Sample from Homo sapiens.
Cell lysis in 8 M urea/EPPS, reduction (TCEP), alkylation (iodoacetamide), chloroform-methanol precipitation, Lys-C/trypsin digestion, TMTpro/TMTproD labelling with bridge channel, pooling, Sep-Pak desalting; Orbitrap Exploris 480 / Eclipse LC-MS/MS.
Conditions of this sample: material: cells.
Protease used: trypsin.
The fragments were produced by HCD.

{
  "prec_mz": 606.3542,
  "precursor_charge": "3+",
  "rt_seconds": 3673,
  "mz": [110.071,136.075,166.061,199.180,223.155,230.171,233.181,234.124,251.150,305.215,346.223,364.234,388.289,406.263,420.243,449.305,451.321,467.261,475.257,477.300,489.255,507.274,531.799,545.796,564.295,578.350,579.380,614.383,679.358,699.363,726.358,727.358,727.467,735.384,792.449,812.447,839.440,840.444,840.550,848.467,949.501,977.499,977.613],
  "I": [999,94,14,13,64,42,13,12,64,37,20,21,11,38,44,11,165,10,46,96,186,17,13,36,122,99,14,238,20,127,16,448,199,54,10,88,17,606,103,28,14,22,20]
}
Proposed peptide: (tmtpro)-DSGYLHLLYK(tmtpro)
Confidence: 99%
PTMs: a TMTpro tag on the N-terminus and a TMTpro tag on K10
Calculated monoisotopic mass: 1816.0380 Da
Precursor mass error: +1.5 ppm
Bond coverage: 9 of 9
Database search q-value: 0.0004
Precursor neutral mass: 1816.041 Da
Residues whose order the peaks leave open: none
Peaks accounted for:
ion	m/z
H immonium	110.07
Y immonium	136.08
internal LH-CO	223.16
internal LH	251.15
cleaved tag	305.22
y3++	364.23
b1	420.24
y1	451.32
b6++	489.26
b2	507.27
b7++	545.80
b3	564.30
y2	614.38
a4	699.36
b4	727.36
y3	727.47
a5	812.45
b5	840.44
y4	840.55
a6	949.50
b6	977.50
y5	977.61